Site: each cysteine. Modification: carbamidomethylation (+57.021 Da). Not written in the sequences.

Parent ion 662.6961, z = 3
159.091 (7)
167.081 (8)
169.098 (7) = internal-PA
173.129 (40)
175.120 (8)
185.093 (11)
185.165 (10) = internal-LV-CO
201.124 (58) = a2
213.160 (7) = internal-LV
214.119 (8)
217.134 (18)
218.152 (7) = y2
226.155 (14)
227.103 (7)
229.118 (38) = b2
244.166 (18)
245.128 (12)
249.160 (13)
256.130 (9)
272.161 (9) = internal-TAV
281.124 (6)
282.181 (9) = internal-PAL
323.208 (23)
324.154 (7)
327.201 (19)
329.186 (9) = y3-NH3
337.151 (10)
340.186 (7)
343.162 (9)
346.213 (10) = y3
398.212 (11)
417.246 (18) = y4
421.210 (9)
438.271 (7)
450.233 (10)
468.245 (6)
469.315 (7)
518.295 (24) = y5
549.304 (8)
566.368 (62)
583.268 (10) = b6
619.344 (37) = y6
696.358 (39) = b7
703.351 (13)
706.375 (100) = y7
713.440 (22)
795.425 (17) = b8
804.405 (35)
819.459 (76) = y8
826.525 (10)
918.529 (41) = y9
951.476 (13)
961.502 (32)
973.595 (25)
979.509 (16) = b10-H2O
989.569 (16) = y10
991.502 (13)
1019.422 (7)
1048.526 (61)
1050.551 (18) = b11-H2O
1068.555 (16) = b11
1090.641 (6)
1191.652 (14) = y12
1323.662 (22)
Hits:
#1 VEEGPALVTTAVLSTTAQAK, probability 99%
Mods: none | Formula: C86H148N22O31 | Calculated monoisotopic mass: 1985.0681 Da | Explained intensity: 49% | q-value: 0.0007 | Source protein: 26S proteasome regulatory subunit RPN2 (SMACR_08623, A0A8S8ZDR2) | Protein positions: 899-918 | Taxon: Sordaria macrospora

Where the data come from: Organism(s): Sordaria macrospora. Sample details: material: mycelium; medium: biomalt maize medium (BMM), liquid; time: 3 days growth; extract: anti-TagRFP-T pulldown, in-gel tryptic digest. The protease here was trypsin. Instrument | Q Exactive HF. Fragment peaks have been charge-reduced to 1+ wherever their charge could be determined.